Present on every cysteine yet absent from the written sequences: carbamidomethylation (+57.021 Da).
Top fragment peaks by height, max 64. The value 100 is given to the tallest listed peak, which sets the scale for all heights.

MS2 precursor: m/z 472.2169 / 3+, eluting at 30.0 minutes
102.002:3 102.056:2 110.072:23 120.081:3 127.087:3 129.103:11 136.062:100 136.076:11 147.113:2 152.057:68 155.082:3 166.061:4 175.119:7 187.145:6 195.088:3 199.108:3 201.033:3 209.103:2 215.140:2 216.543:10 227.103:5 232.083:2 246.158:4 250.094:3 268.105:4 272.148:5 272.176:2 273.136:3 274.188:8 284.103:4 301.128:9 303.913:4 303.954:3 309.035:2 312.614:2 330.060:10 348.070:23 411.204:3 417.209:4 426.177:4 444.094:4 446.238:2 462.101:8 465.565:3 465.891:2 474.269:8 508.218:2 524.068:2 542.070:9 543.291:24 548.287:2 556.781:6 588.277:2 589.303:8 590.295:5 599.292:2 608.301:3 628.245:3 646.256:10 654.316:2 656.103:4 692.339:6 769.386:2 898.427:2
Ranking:
- HGSGSYGPEPAEAR (firm)
Molecular formula: C59H87N19O22 | Calculated mass: 1413.6273 Da | Explained intensity: 21% | Bond coverage: 7 of 13 | From protein: BAR/IMD domain-containing adapter protein 2-like 2 (Baiap2l2, Q80Y61) | Neutral mass: 1413.629 Da
Fragment assignments:
- 175.119: y(1)
- 246.158: y(2)
- 446.238: y(4)
- 543.291: y(5)
- 272.148: y(5) 2+
- 769.386: y(7)
- 195.088: b(2)
- 426.177: b(5)
- 646.256: b(7)
- 654.316: y(6)-H2O
- 628.245: b(7)-H2O
- 102.056: imm E
- 110.072: imm H
- 136.076: imm Y

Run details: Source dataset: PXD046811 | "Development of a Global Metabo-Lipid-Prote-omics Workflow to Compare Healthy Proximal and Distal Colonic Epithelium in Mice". Species sampled: Mus musculus. Sample conditions: genotype: wild type; health: healthy. Digested with trypsin. The instrument was Q Exactive HF-X, and the fragmentation method was HCD.